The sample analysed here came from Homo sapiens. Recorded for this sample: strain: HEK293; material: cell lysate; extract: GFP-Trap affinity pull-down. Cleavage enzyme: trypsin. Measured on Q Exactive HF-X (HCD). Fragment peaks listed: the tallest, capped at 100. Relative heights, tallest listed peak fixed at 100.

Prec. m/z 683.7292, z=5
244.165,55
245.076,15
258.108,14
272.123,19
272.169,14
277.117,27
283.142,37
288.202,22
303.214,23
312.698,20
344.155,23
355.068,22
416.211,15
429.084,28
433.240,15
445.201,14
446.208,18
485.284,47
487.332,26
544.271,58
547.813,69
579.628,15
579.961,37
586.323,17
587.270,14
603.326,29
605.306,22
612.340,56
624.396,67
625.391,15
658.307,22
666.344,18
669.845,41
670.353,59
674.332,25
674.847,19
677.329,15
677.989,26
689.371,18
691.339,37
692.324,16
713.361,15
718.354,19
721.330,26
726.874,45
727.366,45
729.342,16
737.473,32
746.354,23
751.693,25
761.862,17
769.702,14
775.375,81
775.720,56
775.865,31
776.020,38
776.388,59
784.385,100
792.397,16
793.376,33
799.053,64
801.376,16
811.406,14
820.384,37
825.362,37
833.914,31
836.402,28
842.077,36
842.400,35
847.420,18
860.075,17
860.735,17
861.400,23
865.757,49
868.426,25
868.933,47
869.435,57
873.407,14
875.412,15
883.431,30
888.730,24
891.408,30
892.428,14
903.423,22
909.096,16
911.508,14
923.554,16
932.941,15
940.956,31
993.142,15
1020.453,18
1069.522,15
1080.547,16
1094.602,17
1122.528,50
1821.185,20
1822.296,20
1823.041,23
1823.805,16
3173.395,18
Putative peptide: VTSQQFEAEAADEKDVVDNDEGNWLHAIKR - almost certain, 99%
Elemental formula: C146H224N42O53; Monoisotopic mass: 3413.6124 Da; Precursor error: -0.8 ppm; Bond coverage: 23 of 29; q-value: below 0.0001
Labelled peaks:
244.165: y4++
245.076: DE internal
258.108: AAD internal
272.123: AEA internal
277.117: FE internal
303.214: y2
312.698: y5++
344.155: SQQ internal
416.211: b4
445.201: TSQQ internal
487.332: y4
544.271: b5
547.813: y9++
603.326: y10-H2O++
612.340: y10++
624.396: y5
669.845: y11++
670.353: y17+++
691.339: b6
713.361: y18+++
718.354: y12-NH3++
726.874: y12++
737.473: y6
751.693: y19+++
775.375: y20+++
775.865: y13-NH3++
784.385: y13++
799.053: y21+++
820.384: b7
825.362: b15++
833.914: y14++
842.077: y22+++
865.757: y23+++
873.407: b8-H2O
883.431: y15++
891.408: b8
923.554: y7
940.956: y16++
1020.453: b9
1069.522: y18++
1094.602: y9